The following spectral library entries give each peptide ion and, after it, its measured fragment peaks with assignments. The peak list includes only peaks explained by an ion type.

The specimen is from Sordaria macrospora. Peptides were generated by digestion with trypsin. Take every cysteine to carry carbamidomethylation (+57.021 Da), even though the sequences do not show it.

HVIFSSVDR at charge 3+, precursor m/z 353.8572
86.097 (19) "imm L/I"
110.071 (29) "imm H"
112.087 (2) "imm R-NH3"
120.081 (100) "imm F"
158.092 (6) "y1-NH3"
159.113 (10) "int SV-CO"
175.118 (46) "y1"
185.164 (7) "int VI-CO"
187.108 (5) "int SV"
195.112 (1) "y3²⁺"
209.140 (27) "a2"
213.159 (2) "int VI"
237.134 (49) "b2"
238.628 (1) "y4²⁺"
273.119 (13) "y2-NH3"
290.145 (40) "y2"
332.208 (60) "b3-H2O"
350.217 (53) "b3"
372.189 (2) "y3-NH3"
389.214 (32) "y3"
458.236 (2) "y4-H2O"
469.290 (5) "a4"
476.244 (38) "y4"
497.286 (12) "b4"
545.268 (5) "y5-H2O"
563.276 (18) "y5"
566.307 (5) "b5-H2O"
Posterior probability: 99%

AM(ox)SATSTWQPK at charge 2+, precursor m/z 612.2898
129.102 (7) "y1-H2O"
147.113 (5) "y1"
155.081 (18) "b2-CH4SO"
159.091 (3) "imm W"
219.079 (50) "b2"
226.155 (8) "y2-H2O"
235.075 (5) "int M(ox)S"
242.113 (8) "b3-CH4SO"
244.165 (53) "y2"
288.102 (22) "b3-H2O"
288.133 (3) "int TW"
306.112 (21) "b3"
315.145 (7) "int WQ"
354.214 (10) "y3-H2O"
355.198 (12) "y3-NH3"
359.139 (10) "b4-H2O"
372.223 (8) "y3"
377.150 (2) "b4"
416.193 (2) "int TWQ"
494.250 (5) "y9-H2O²⁺"
503.228 (2) "int STWQ"
558.307 (11) "y4"
567.764 (2) "y10-H2O²⁺"
580.290 (12) "parent-CH4SO²⁺"
603.279 (2) "parent-H2O²⁺"
659.351 (9) "y5"
746.383 (28) "y6"
847.429 (59) "y7"
918.468 (24) "y8"
987.491 (20) "y9-H2O"
1005.497 (100) "y9"
Posterior probability: 99%

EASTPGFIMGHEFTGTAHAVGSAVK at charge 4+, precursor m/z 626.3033
173.092 (31) "a2"
183.076 (22) "b2-H2O"
201.087 (16) "b2"
246.181 (8) "y2"
270.109 (14) "b3-H2O"
302.150 (35) "int PGF"
324.131 (8) "int GHE"
326.129 (11) "int MGH"
371.155 (7) "b4-H2O"
415.234 (11) "int PGFI"
461.271 (14) "y5"
546.276 (4) "int PGFIM"
560.339 (28) "y6"
631.379 (45) "y7"
756.381 (11) "y15²⁺"
768.433 (54) "y8"
839.473 (10) "y9"
997.540 (20) "y11"
1098.587 (12) "y12"
1245.669 (27) "y13"
1257.555 (8) "b12"
1356.694 (5) "y14-H2O"
1374.684 (22) "y14"
1568.775 (39) "y16"
1699.817 (40) "y17"
1812.885 (17) "y18"
2017.000 (33) "y20"
2096.020 (12) "y21-H2O"
2114.048 (100) "y21"
Posterior probability: 90%